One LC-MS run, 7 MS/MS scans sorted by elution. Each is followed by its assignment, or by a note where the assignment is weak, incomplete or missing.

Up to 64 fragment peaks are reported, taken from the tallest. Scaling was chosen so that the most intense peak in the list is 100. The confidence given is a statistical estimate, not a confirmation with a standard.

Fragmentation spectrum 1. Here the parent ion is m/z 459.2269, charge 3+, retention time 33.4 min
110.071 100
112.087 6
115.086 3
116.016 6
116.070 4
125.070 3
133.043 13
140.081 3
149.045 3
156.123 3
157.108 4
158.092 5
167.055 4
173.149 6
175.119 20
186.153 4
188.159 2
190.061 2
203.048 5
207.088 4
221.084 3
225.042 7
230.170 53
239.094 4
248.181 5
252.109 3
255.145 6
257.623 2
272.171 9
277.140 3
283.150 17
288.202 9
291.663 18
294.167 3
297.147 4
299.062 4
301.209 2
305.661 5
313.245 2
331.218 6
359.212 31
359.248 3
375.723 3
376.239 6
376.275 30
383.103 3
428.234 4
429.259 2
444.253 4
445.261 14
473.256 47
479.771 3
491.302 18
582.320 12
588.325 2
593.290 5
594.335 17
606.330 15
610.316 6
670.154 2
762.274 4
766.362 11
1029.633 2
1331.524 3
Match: [+229.1629]-ENHC[+57.0215]DDK[+229.1629]
P(correct): 99%
What each peak is: immonium H = 110.071 | tag ion = 230.170 | b2 = 473.256 | b1 = 359.212 | y1 = 376.275 | y2 = 491.302 | y3 = 606.330 | a2 = 445.261 | immonium C(cam) = 133.043 | a3 = 582.320 | y4 = 766.362 | a1 = 331.218 | b3 = 610.316 | b3²⁺ = 305.661 | b3-NH3 = 593.290 | b3-NH3²⁺ = 297.147 | y1-NH3 = 359.248 | internal-NH = 252.109 | y3-H2O = 588.325

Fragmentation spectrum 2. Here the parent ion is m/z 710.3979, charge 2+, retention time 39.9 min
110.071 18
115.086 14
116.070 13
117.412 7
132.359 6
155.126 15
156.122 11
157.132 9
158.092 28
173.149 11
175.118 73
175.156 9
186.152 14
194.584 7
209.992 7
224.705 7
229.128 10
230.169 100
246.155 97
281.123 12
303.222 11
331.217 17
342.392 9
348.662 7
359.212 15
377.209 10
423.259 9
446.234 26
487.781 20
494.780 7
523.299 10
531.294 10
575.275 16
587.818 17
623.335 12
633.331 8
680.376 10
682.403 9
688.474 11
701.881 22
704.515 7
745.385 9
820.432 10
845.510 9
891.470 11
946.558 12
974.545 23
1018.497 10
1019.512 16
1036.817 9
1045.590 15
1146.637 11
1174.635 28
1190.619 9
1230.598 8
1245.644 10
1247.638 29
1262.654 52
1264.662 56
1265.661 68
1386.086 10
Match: [+229.1629]-EK[+229.1629]EEAEAR
P(correct): 95%
What each peak is: tag ion = 230.169 | y2 = 246.155 | y1 = 175.118 | b6 = 1174.635 | y1-NH3 = 158.092 | y4 = 446.234 | b4 = 974.545 | parent-NH3²⁺ = 701.881 | b4²⁺ = 487.781 | a1 = 331.217 | b6²⁺ = 587.818 | y5 = 575.275 | b5 = 1045.590 | b1 = 359.212 | a4 = 946.558 | b7²⁺ = 623.335 | a6 = 1146.637 | a2 = 688.474 | b5²⁺ = 523.299 | y2-NH3 = 229.128 | y7²⁺ = 531.294 | b3 = 845.510

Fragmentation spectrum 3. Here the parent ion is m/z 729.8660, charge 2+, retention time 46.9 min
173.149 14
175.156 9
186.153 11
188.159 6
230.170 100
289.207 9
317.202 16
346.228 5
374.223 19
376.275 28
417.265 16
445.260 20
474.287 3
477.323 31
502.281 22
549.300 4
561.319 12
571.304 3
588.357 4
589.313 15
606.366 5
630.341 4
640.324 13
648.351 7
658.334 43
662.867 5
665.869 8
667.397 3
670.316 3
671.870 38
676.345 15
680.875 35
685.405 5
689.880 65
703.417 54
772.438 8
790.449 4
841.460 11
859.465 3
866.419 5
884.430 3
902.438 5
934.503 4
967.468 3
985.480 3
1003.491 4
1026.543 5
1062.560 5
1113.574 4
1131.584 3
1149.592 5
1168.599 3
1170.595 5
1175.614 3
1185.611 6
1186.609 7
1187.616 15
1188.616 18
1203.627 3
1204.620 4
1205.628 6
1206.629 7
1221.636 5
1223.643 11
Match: [+229.1629]-SGAGSS[+79.9663]PETK[+229.1629]
P(correct): 95%
What each peak is: tag ion = 230.170 | y4 = 703.417 | b6-H3PO4 = 658.334 | parent-H3PO4²⁺ = 680.875 | y2 = 477.323 | y1 = 376.275 | b4 = 502.281 | b3 = 445.260 | b2 = 374.223 | b1 = 317.202 | a3 = 417.265 | b5 = 589.313 | a5 = 561.319 | a1 = 289.207 | y5-H3PO4 = 772.438 | a2 = 346.228 | y4-H2O = 685.405 | y3 = 606.366 | y3-H2O = 588.357 | b5-H2O = 571.304 | a4 = 474.287 | b9-H3PO4 = 985.480 | y6-H3PO4 = 859.465 | b8-H3PO4 = 884.430

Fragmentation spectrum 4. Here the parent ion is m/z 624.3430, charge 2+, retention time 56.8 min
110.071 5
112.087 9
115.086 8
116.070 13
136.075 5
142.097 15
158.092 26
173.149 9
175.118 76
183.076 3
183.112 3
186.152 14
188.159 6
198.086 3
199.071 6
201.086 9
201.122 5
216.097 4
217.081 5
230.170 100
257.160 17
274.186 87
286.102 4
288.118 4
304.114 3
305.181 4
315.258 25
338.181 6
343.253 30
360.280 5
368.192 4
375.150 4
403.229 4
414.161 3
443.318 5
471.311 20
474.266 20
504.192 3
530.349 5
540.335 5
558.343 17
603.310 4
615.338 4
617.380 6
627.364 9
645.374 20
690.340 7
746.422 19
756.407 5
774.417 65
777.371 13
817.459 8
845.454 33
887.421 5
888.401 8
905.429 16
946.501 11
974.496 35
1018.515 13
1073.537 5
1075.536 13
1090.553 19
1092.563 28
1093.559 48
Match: [+229.1629]-LQSSEAEVR
P(correct): 99%
What each peak is: tag ion = 230.170 | y2 = 274.186 | y1 = 175.118 | b5 = 774.417 | b7 = 974.496 | b6 = 845.454 | b1 = 343.253 | y1-NH3 = 158.092 | a1 = 315.258 | y4 = 474.266 | b4 = 645.374 | b2 = 471.311 | a5 = 746.422 | b3 = 558.343 | y2-NH3 = 257.160 | y8 = 905.429 | y7 = 777.371 | a7 = 946.501 | immonium R-NH3 = 112.087 | b4-H2O = 627.364 | internal-EA = 201.086 | a6 = 817.459 | y8-NH3 = 888.401 | y6 = 690.340 | a4 = 617.380 | internal-SE-H2O = 199.071 | b5-H2O = 756.407 | a2 = 443.318 | internal-SE = 217.081 | a3 = 530.349 | b3-H2O = 540.335 | y8-H2O = 887.421 | internal-SSEA = 375.150 | parent-H2O²⁺ = 615.338 | internal-QS = 216.097 | internal-SEA = 288.118 | internal-SSE-H2O = 286.102 | y5 = 603.310 | y3 = 403.229 | internal-QS-H2O = 198.086 | internal-SSE = 304.114 | internal-EA-H2O = 183.076

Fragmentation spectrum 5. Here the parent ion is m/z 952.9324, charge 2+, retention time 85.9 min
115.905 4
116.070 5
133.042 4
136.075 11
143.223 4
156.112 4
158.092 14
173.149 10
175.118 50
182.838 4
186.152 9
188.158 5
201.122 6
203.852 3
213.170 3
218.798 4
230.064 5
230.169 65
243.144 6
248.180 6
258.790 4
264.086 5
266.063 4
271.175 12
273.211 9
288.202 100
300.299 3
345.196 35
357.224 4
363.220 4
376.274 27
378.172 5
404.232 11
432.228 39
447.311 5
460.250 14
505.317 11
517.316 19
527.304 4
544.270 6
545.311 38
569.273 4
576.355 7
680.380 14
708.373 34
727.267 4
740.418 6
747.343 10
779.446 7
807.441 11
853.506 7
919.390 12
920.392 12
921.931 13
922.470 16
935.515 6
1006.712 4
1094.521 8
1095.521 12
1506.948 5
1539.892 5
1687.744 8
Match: [+229.1629]-DSLYVDGDC[+57.0215]TM[+15.9949]DIR
P(correct): 99%
What each peak is: y2 = 288.202 | tag ion = 230.169 | y1 = 175.118 | b2 = 432.228 | b3 = 545.311 | b1 = 345.196 | b4 = 708.373 | a3 = 517.316 | b6 = 922.470 | y1-NH3 = 158.092 | a4 = 680.380 | y2-NH3 = 271.175 | y8-CH4SO isotope = 920.392 | y8-CH4SO = 919.390 | immonium Y = 136.075 | a2 = 404.232 | b5 = 807.441 | y6-CH4SO = 747.343 | b8 = 1094.521 | a5 = 779.446 | internal-SL = 201.122 | immonium C(cam) = 133.042 | b3-H2O = 527.304

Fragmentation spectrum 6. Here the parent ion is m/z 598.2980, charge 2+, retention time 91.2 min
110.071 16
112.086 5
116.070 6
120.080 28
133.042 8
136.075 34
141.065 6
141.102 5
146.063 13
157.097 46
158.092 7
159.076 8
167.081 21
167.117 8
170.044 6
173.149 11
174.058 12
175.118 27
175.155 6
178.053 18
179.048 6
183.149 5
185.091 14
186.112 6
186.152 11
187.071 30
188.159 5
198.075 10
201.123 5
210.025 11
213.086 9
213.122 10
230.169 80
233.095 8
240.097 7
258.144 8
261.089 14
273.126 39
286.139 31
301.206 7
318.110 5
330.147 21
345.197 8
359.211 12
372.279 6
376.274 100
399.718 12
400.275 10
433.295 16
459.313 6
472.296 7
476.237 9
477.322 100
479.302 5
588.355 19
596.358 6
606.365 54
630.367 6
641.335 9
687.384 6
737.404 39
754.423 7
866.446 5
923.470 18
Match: [+42.0106]-MVGEMETK[+229.1629]
P(correct): 99%
What each peak is: y2 = 477.322 | y1 = 376.274 | tag ion = 230.169 | y3 = 606.365 | b2 = 273.126 | y4 = 737.404 | internal-VGE = 286.139 | b3 = 330.147 | y3-H2O = 588.355 | y6 = 923.470 | a1 = 146.063 | b1 = 174.058 | y2-H2O = 459.313 | internal-GEM = 318.110 | y5 = 866.446

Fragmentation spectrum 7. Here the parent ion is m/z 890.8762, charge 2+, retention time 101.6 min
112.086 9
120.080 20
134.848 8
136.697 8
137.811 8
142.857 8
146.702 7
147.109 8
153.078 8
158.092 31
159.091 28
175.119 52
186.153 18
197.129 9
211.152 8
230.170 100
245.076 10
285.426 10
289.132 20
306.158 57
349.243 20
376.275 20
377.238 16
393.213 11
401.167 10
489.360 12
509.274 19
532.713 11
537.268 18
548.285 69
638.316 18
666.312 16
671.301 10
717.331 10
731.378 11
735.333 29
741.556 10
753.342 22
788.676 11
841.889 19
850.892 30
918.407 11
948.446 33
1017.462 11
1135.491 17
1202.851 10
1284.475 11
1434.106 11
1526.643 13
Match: [+229.1629]-FC[+57.0215]ES[+79.9663]PTSDLEMR
P(correct): 75%
Close rivals: [+229.1629]-FC[+57.0215]ESPT[+79.9663]SDLEMR, 10%; [+229.1629]-FC[+57.0215]ESPTS[+79.9663]DLEMR, 10%
Same sequence; the site is what is uncertain.
What each peak is (first sequence): tag ion = 230.170 | y4 = 548.285 | y2 = 306.158 | y1 = 175.119 | y8 = 948.446 | y1-NH3 = 158.092 | b4-H3PO4 = 735.333 | y2-NH3 = 289.132 | immonium F = 120.080 | a1 = 349.243 | parent-H3PO4²⁺ = 841.889 | a2 = 509.274 | b2 = 537.268 | a3 = 638.316 | b8-H3PO4 = 1135.491 | b1 = 377.238 | b3 = 666.312 | y9-H3PO4 = 1017.462 | internal-PTSD = 401.167 | immonium R-NH3 = 112.086

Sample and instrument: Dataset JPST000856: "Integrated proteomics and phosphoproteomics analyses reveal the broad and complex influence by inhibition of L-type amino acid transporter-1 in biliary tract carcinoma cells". Biological source: Homo sapiens. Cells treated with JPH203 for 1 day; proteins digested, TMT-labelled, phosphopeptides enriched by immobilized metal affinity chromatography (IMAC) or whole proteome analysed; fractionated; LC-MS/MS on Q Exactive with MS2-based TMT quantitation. The sample: strain: KKU-055; material: biliary tract cancer cells; extract: whole proteome. Proteolytic enzyme: trypsin. For these measurements the instrument was Q Exactive.